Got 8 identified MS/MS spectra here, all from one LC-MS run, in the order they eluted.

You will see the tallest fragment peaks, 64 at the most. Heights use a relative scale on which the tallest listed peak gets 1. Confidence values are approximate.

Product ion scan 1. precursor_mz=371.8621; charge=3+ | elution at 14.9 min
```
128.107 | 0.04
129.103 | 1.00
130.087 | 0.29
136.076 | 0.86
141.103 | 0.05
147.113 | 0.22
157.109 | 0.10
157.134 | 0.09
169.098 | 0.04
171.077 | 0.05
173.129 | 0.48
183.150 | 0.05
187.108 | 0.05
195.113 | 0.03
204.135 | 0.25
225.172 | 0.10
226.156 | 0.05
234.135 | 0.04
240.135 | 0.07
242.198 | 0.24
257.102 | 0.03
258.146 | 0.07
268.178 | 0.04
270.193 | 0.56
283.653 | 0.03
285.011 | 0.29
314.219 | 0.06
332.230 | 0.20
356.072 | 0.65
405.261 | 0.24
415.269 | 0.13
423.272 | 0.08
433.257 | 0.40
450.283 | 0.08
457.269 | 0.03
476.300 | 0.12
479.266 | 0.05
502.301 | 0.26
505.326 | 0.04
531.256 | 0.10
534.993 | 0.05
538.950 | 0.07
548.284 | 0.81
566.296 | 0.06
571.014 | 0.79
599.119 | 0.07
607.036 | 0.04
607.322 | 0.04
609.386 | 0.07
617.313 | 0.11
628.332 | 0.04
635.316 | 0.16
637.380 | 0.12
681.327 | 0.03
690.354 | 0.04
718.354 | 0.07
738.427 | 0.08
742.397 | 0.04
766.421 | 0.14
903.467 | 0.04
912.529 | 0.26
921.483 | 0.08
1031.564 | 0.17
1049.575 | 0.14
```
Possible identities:
1) RLYDSM[Oxidation]KGK 99%
Formula: C47H80N14O15S
Explained intensity: 56%
Protein: Annexin A2 (ANXA2, P07355)
Ion assignments:
129.10,y1-H2O
136.08,immonium Y
548.28,b4
270.19,b2
433.26,b3
130.09,y1-NH3
502.30,y5-CH4SO
204.14,y2
242.20,a2
405.26,a3
147.11,y1
332.23,y3
635.32,b5
415.27,y4-CH4SO
531.26,b4-NH3
240.14,y4++
718.35,b6-CH4SO
566.30,y5
314.22,y3-H2O
479.27,y4
187.11,y2-NH3
903.47,b8-CH4SO
607.32,a5
283.65,y5++
681.33,y6

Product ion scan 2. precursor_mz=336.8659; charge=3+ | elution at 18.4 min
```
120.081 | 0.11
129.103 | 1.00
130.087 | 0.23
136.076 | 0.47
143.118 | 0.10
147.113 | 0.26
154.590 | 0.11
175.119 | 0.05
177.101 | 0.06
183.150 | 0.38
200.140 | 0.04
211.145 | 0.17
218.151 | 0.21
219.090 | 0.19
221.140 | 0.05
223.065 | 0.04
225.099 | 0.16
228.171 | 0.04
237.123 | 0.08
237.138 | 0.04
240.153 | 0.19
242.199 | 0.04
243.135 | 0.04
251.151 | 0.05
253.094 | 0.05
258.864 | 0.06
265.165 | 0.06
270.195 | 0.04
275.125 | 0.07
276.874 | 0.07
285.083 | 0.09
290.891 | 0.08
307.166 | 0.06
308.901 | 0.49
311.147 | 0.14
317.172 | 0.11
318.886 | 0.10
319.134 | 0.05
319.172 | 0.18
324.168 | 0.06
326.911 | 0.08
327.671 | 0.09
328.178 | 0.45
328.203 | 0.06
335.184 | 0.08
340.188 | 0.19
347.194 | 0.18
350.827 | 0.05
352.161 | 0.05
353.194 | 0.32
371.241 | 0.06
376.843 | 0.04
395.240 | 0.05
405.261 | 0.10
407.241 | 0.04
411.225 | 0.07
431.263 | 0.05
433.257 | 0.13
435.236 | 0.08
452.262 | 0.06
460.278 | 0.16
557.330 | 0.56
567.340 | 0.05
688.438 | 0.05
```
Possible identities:
1) KSHVPIEAK 99%
Formula: C45H77N13O13
Explained intensity: 40%
Protein: Protein mono-ADP-ribosyltransferase PARP4 (PARP4, Q9UKK3)
Ion assignments:
129.10,y1-H2O
557.33,y5
353.19,b3
147.11,y1
130.09,y1-NH3
218.15,y2
340.19,internal PIE
347.19,y3
460.28,y4
335.18,b3-H2O
435.24,b4-NH3
411.23,internal PIEA
452.26,b4
324.17,internal SHV
177.10,b3++
200.14,y2-H2O

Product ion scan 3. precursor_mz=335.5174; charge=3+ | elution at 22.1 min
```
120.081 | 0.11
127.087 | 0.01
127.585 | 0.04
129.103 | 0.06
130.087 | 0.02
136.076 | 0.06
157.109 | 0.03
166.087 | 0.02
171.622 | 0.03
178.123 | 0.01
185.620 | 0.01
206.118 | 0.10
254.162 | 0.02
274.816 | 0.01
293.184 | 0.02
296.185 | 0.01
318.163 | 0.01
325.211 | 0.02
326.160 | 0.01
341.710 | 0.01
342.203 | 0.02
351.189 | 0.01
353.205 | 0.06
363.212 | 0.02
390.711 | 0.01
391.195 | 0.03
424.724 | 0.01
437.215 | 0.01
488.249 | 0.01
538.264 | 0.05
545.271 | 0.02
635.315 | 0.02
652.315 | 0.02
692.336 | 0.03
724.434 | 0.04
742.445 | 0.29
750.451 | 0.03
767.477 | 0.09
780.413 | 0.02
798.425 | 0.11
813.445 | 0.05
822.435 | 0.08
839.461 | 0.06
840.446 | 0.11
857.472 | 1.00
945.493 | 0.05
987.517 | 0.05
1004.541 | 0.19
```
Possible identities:
1) RRGPTRDF 99%
Formula: C42H69N17O12
Explained intensity: 24%
Protein: Vacuolar protein sorting-associated protein 33A (VPS33A, Q96AX1)
Ion assignments:
1004.54,prec
120.08,immonium F
822.44,b7-NH3
353.21,b3-NH3
839.46,b7
538.26,y4
724.43,b6
157.11,b2++
692.34,y6
166.09,y1
635.32,y5
437.22,y3
318.16,y5++
185.62,b3++
296.19,b2-NH3
424.72,y7++

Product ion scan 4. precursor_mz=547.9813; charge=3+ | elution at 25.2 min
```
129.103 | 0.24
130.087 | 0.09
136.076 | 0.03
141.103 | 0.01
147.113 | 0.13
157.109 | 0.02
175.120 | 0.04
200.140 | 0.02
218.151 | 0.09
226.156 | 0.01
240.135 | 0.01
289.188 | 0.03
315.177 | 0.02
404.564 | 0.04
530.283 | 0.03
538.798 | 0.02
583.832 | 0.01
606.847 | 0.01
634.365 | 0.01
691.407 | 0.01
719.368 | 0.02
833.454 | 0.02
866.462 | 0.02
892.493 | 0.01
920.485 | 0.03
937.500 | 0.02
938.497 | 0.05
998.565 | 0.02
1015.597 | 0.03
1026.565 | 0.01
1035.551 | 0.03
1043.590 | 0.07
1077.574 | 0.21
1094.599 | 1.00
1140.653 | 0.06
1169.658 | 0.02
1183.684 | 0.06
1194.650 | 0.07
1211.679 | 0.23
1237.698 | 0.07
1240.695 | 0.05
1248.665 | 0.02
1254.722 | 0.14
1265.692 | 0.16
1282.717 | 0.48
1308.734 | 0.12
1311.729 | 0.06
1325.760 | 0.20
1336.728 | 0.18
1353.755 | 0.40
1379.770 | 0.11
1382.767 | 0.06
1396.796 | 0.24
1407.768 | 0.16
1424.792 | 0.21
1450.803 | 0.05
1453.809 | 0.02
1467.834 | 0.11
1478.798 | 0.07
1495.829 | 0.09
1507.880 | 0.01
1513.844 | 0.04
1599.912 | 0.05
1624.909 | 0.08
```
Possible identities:
1) RLRRPGGSYPAAAAAK 90%
Formula: C71H120N26O19
Explained intensity: 60%
Protein: Latent-transforming growth factor beta-binding protein 2 (LTBP2, Q14767)
Ion assignments:
1282.72,b12
1353.76,b13
129.10,y1-H2O
1396.80,a14
1211.68,b11
1424.79,b14
1325.76,a13
1336.73,b13-NH3
1265.69,b12-NH3
1407.77,b14-NH3
1254.72,a12
147.11,y1
1467.83,y15-H2O
1495.83,b15
130.09,y1-NH3
218.15,y2
1043.59,b9
1194.65,b11-NH3
1478.80,b15-NH3
1140.65,b10
1183.68,a11
289.19,y3
136.08,immonium Y
1015.60,a9
200.14,y2-H2O
1026.57,b9-NH3
240.14,internal PAA

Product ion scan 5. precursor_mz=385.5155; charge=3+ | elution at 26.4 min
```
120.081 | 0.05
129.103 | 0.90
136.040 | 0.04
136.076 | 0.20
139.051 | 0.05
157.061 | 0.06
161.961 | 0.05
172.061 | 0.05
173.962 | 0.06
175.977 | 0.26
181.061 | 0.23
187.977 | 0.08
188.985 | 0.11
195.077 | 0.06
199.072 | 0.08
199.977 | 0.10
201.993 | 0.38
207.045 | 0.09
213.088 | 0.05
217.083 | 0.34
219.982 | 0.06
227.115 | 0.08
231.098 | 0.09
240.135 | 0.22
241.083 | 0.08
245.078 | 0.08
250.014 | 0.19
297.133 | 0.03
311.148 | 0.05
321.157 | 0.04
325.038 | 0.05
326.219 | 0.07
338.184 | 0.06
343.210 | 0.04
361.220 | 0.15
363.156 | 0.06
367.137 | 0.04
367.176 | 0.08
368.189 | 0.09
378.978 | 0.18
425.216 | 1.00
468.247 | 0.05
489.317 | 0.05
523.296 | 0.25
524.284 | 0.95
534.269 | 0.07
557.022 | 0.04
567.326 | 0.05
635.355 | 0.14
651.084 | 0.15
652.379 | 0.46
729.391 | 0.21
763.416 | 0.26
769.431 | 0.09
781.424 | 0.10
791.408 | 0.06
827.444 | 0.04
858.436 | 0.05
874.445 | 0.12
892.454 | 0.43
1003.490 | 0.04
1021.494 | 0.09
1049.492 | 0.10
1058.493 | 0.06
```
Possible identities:
1) DEEEKVSRY 99%
Formula: C48H75N13O20
Explained intensity: 43%
Protein: Arf-GAP with Rho-GAP domain, ANK repeat and PH domain-containing protein 1 (ARAP1, Q96P48)
Ion assignments:
425.22,y3
524.28,y4
652.38,y5
892.45,y7-H2O
217.08,a2
763.42,y6-H2O
136.08,immonium Y
635.36,y5-NH3
781.42,y6
1021.49,y8-H2O
245.08,b2
338.18,y2
343.21,internal VSR
321.16,y2-NH3

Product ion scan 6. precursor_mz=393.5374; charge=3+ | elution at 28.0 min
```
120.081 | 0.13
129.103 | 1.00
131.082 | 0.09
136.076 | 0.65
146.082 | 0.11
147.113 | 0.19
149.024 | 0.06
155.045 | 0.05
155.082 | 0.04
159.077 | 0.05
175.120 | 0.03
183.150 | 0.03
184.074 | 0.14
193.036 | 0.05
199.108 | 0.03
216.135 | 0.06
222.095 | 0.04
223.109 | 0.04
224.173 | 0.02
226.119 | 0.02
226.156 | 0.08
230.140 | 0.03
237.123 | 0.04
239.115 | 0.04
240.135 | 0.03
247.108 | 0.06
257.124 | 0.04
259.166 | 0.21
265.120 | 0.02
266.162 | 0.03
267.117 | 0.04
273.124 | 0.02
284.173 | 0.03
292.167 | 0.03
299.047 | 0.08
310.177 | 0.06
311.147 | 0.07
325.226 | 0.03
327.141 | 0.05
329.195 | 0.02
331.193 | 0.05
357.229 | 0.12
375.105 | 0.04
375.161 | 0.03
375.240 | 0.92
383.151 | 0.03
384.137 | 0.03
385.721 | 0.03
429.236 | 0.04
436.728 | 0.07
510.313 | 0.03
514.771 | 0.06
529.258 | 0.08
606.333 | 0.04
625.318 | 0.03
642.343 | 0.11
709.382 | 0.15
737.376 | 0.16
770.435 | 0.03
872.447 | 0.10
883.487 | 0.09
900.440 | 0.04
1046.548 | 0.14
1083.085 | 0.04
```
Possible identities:
1) GTYSKIMNHK 99%
Formula: C51H83N15O15S
Explained intensity: 38%
Protein: Rho-associated protein kinase 1 (ROCK1, Q13464)
Ion assignments:
129.10,y1-H2O
136.08,immonium Y
147.11,y1
642.34,y5
131.08,a2
529.26,y4
159.08,b2
429.24,y7++
385.72,y6++
383.15,internal MNH
770.44,y6
625.32,y5-NH3
266.16,y2-H2O
284.17,y2

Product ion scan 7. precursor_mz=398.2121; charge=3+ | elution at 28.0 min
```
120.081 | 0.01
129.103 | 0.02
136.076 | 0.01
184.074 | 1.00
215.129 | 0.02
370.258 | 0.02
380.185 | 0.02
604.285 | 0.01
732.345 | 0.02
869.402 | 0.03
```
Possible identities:
1) IPLHQHERY 90%
Formula: C54H81N17O14
Explained intensity: 6%
Protein: Zinc finger E-box-binding homeobox 2 (ZEB2, O60315)
Ion assignments:
869.40,y6
732.35,y5
604.29,y4
136.08,immonium Y

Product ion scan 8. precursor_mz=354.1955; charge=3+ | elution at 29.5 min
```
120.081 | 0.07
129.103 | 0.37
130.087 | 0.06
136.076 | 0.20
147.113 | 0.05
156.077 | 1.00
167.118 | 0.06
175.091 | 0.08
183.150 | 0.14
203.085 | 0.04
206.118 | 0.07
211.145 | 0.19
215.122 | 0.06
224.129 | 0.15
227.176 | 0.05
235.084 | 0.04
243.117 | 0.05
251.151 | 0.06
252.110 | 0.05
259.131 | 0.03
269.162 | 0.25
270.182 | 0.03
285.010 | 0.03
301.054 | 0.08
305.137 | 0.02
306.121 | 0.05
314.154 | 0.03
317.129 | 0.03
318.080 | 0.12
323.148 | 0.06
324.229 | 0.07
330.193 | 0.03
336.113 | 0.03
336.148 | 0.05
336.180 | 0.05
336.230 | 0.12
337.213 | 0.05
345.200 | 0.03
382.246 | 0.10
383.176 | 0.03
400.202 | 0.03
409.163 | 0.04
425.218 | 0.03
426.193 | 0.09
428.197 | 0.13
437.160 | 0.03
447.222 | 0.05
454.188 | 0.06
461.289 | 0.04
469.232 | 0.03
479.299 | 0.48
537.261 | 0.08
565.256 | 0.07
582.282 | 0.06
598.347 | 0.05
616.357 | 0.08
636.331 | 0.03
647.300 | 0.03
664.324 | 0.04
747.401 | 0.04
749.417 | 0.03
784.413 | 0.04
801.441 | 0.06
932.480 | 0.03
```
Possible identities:
1) KMANHPLLH 99%
Formula: C47H77N15O11S
Explained intensity: 57%
Protein: SWI/SNF-related matrix-associated actin-dependent regulator of chromatin subfamily A containing DEAD/H box 1 (SMARCAD1, Q9H4L7)
Ion assignments:
156.08,y1
479.30,y4
269.16,y2
211.15,internal PL
183.15,internal PL-CO
428.20,b4-NH3
382.25,y3
616.36,y5
175.09,internal MA-CO
565.26,b5-NH3
324.23,internal PLL
251.15,y2-H2O
454.19,internal MANH
801.44,y7
582.28,b5
323.15,internal ANH
252.11,internal NH
243.12,b2-NH3
227.18,internal LL
203.09,internal MA
784.41,y7-NH3
461.29,y4-H2O
932.48,y8
314.15,b3-NH3
317.13,internal MAN

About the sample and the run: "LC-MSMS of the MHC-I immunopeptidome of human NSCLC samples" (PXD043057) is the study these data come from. Species of origin: Homo sapiens. Sample details: material: lung tumor tissue; clinical group: non-small cell lung carcinoma; extract: MHC class I immunoprecipitation (W6/32), eluted peptides. Peptides analyzed as is, no protease digest. Acquired on orbitrap.